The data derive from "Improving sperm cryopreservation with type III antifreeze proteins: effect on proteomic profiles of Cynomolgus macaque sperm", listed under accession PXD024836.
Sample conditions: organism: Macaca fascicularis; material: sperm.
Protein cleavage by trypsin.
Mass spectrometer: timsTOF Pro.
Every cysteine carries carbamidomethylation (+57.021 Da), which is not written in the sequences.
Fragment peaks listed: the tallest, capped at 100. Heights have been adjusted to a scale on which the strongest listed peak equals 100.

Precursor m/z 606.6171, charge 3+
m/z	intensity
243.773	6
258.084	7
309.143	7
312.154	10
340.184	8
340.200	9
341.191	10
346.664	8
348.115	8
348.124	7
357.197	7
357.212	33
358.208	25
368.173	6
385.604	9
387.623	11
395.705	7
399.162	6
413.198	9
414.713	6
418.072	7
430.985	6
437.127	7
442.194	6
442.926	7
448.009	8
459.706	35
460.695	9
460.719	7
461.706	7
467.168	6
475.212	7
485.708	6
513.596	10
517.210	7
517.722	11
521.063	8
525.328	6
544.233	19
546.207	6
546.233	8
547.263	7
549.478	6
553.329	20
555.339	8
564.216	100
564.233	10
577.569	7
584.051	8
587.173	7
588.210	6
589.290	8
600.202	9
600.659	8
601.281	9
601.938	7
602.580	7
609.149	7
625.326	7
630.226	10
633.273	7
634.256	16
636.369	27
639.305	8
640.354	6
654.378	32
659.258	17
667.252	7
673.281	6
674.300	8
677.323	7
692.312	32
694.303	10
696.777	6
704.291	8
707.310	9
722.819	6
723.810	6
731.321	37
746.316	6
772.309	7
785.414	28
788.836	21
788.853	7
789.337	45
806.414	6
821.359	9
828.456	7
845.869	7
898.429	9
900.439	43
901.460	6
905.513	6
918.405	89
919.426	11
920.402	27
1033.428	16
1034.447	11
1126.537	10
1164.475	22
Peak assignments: 467.17 = y3; 564.23 = y4; 692.31 = y5; 346.66 = y5^2; 821.36 = y6; 918.41 = y7; 459.71 = y7^2; 1033.43 = y8; 1164.48 = y9; 633.27 = y10^2; 731.32 = y12^2; 788.84 = y13^2; 357.21 = b3; 553.33 = b5; 654.38 = b6; 785.41 = b7; 900.44 = b8; 1126.54 = b10; 546.21 = y4-H2O; 722.82 = y12-NH3^2; 340.18 = b3-NH3; 636.37 = b6-H2O; 312.15 = int. DPV; 413.20 = int. DPVT; 772.31 = int. PEKPCC
Candidate: KIDPVTMDPEKPCCK
Certainty: 0.99
Alternative assignments: n/a
Mods: only the fixed ones
Error: -12.5 ppm
Residues the ladder does not order: K1-I2, P4-V5, C13-K15